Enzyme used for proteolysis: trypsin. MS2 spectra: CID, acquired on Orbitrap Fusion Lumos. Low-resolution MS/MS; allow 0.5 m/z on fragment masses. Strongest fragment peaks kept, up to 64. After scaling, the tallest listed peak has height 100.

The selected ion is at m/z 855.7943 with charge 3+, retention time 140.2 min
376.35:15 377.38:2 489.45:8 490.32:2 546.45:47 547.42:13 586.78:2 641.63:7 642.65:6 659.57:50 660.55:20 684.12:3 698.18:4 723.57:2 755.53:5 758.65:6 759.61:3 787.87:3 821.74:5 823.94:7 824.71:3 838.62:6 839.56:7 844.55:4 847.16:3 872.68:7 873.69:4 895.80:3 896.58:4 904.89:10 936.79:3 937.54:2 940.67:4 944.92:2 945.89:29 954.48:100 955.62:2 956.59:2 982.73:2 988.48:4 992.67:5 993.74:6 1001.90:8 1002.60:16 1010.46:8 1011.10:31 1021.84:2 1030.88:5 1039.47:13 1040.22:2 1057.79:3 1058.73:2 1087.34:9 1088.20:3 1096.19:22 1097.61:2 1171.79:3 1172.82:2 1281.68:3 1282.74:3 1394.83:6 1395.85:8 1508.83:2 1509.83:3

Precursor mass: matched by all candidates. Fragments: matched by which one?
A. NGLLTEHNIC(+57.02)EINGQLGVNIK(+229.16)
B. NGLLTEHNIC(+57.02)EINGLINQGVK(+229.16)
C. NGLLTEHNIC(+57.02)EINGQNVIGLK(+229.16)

Choose C, NGLLTEHNIC(+57.02)EINGQNVIGLK(+229.16). Series b and y, matched ions: 17 for A, 15 for B and 21 for C.

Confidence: 99%
Marked peaks: 376.35 -> y1 | 377.38 -> y1 isotope | 489.45 -> y2 | 490.32 -> y2 isotope | 546.45 -> y3 | 547.42 -> y3 isotope | 659.57 -> y4 | 660.55 -> y4 isotope | 758.65 -> y5 | 759.61 -> y5 isotope | 872.68 -> y6 | 873.69 -> y6 isotope | 904.89 -> b16^2 | 982.73 -> y7-18 | 992.67 -> b9 | 1001.90 -> b18-18^2 or b18-17^2 | 1039.47 -> b19^2 | 1057.79 -> y8 | 1058.73 -> y8 isotope | 1087.34 -> b20-17^2 | 1171.79 -> y9 | 1172.82 -> y9 isotope | 1281.68 -> b11 | 1282.74 -> b11 isotope | 1394.83 -> b12 | 1508.83 -> b13